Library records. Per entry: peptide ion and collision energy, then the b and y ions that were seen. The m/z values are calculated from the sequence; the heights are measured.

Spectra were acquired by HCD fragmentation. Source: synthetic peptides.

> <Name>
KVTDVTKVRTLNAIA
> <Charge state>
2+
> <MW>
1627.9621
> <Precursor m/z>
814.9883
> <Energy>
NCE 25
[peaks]
228.171; 5.02 [b2]
329.218; 5.73 [b3]
388.219; 4.59 [y4]
444.245; 14.64 [b4]
543.314; 10.58 [b5]
644.361; 5.74 [b6]
678.404; 11.21 [b12^2]
701.407; 30.52 [y13^2]
713.922; 43.43 [b13^2]
750.941; 9.86 [y14^2]
758.452; 9.27 [y7]
770.464; 100.00 [b14^2]
772.456; 4.94 [b7]
857.520; 7.04 [y8]
871.525; 3.91 [b8]
985.615; 11.10 [y9]
1086.663; 22.22 [y10]
1185.731; 9.06 [y11]
1401.806; 5.69 [y13]

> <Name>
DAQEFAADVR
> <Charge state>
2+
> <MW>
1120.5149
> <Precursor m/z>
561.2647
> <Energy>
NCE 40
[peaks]
175.119; 14.54 [y1]
187.071; 17.35 [b2]
274.187; 100.00 [y2]
315.130; 8.18 [b3]
339.682; 0.43 [y6^2]
389.214; 6.19 [y3]
444.173; 2.94 [b4]
460.251; 9.67 [y4]
531.289; 20.64 [y5]
678.357; 30.81 [y6]
807.400; 21.13 [y7]
935.458; 3.40 [y8]

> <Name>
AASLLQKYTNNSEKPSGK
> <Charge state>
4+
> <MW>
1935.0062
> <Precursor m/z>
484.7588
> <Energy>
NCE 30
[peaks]
143.081; 44.04 [b2]
147.113; 47.02 [y1]
204.134; 16.11 [y2]
230.114; 12.37 [b3]
388.219; 36.11 [y4]
480.741; 9.52 [y9^2]
516.314; 14.61 [y5]
531.265; 14.10 [y10^2]
531.946; 54.49 [y14^3]
569.641; 38.79 [y15^3]
598.651; 100.00 [y16^3]
612.796; 25.71 [y11^2]
622.330; 51.76 [y17^3]
645.357; 15.30 [y6]
676.844; 35.28 [y12^2]
740.873; 42.07 [y13^2]
797.415; 73.54 [y14^2]
846.432; 11.47 [y8]

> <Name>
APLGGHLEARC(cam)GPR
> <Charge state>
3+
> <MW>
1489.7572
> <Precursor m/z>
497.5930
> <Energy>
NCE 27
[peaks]
169.097; 19.48 [b2]
175.119; 0.51 [y1]
272.172; 0.17 [y2]
282.181; 4.18 [b3]
323.166; 0.23 [y5^2]
329.193; 0.32 [y3]
339.203; 1.99 [b4]
358.685; 14.80 [y6^2]
396.224; 0.62 [b5]
423.206; 1.67 [y7^2]
479.748; 3.51 [y8^2]
501.778; 0.29 [b10^2]
533.283; 0.66 [b6]
548.277; 5.25 [y9^2]
576.788; 12.49 [y10^2]
605.299; 100.00 [y11^2]
610.304; 0.16 [b12^2]
645.325; 0.19 [y5]
646.367; 0.28 [b7]
658.830; 0.31 [b13^2]
661.841; 98.19 [y12^2]
710.367; 13.54 [y13^2]
716.362; 0.45 [y6]
775.410; 2.38 [b8]

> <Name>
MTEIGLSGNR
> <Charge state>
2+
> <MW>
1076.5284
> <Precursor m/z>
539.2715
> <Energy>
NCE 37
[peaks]
175.119; 10.72 [y1]
233.095; 14.44 [b2]
273.653; 0.39 [y5^2]
289.162; 1.13 [y2]
346.183; 8.26 [y3]
358.706; 0.38 [y7^2]
362.138; 10.04 [b3]
433.215; 27.91 [y4]
475.222; 0.25 [b4]
532.244; 0.31 [b5]
546.299; 14.15 [y5]
603.321; 100.00 [y6]
716.405; 48.63 [y7]
845.448; 36.08 [y8]
946.495; 17.88 [y9]

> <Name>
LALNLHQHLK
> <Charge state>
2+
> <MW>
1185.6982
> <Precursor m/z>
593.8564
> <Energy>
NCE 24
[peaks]
147.113; 35.11 [y1]
185.128; 25.51 [b2]
260.197; 10.30 [y2]
298.213; 9.25 [b3]
397.256; 8.26 [y3]
412.255; 20.30 [b4]
445.254; 23.46 [y7^2]
464.262; 32.62 [b8^2]
501.796; 100.00 [y8^2]
520.804; 11.79 [b9^2]
525.314; 26.81 [y4]
537.314; 33.33 [y9^2]
662.373; 59.62 [y5]
775.457; 31.91 [y6]
889.500; 24.74 [y7]
927.516; 24.43 [b8]
1002.584; 20.80 [y8]
1040.600; 21.67 [b9]

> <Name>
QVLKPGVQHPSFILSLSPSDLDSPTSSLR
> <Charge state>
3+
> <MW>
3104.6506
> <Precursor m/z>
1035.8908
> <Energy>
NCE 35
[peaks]
175.119; 25.46 [y1]
228.134; 41.75 [b2]
341.218; 19.08 [b3]
659.867; 5.00 [b12^2]
660.367; 23.74 [y6]
716.409; 6.56 [b13^2]
747.400; 100.00 [y7]
862.427; 15.86 [y8]
975.511; 26.03 [y9]
1090.537; 8.98 [y10]
1177.570; 9.14 [y11]
1274.622; 43.04 [y12]
1361.654; 22.24 [y13]
1474.738; 5.61 [y14]
1561.770; 10.67 [y15]
1674.854; 5.41 [y16]

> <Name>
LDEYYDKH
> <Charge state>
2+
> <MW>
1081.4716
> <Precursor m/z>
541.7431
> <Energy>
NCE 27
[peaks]
156.077; 100.00 [y1]
229.118; 81.59 [b2]
284.172; 27.17 [y2]
358.161; 42.48 [b3]
363.166; 7.21 [y5^2]
399.199; 19.90 [y3]
427.688; 41.99 [y6^2]
485.201; 68.36 [y7^2]
521.224; 10.88 [b4]
562.262; 49.24 [y4]
684.288; 2.09 [b5]
725.325; 62.40 [y5]
799.314; 10.48 [b6]
854.368; 67.82 [y6]
969.395; 81.15 [y7]

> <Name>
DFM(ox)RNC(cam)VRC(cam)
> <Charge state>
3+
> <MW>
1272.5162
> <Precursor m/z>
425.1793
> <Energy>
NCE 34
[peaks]
179.048; 34.69 [y1]
217.613; 0.99 [y3^2]
263.103; 8.28 [b2]
283.623; 0.73 [b4^2]
297.628; 3.84 [y4^2]
335.150; 52.64 [y2]
340.645; 1.91 [b5^2]
354.649; 2.10 [y5^2]
410.138; 1.24 [b3]
432.700; 52.39 [y6^2]
434.218; 34.74 [y3]
506.218; 100.00 [y7^2]
548.245; 19.41 [b8^2]
566.239; 1.05 [b4]
579.752; 8.14 [y8^2]
594.249; 18.36 [y4]
680.282; 2.41 [b5]
708.292; 10.46 [y5]

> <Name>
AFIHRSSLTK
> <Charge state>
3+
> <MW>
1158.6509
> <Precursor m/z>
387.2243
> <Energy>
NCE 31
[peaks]
147.113; 62.70 [y1]
219.113; 23.61 [b2]
248.160; 32.13 [y2]
346.208; 7.29 [y6^2]
400.214; 4.08 [b7^2]
414.738; 100.00 [y7^2]
471.280; 76.61 [y8^2]
535.309; 3.99 [y5]
544.814; 35.33 [y9^2]
691.410; 15.81 [y6]
799.421; 3.08 [b7]
828.469; 26.12 [y7]

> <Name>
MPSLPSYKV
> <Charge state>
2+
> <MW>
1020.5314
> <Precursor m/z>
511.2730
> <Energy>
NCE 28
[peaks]
118.086; 2.91 [y1]
229.101; 12.15 [b2]
246.181; 10.81 [y2]
297.168; 6.93 [y5^2]
316.133; 11.40 [b3]
353.710; 0.82 [y6^2]
397.226; 0.34 [y7^2]
409.245; 4.33 [y3]
429.217; 9.41 [b4]
445.753; 100.00 [y8^2]
452.733; 1.15 [b8^2]
496.277; 3.08 [y4]
526.269; 0.40 [b5]
593.329; 70.56 [y5]
613.301; 2.78 [b6]
706.413; 11.40 [y6]
776.365; 5.17 [b7]
793.445; 36.08 [y7]
890.498; 60.89 [y8]
904.460; 1.73 [b8]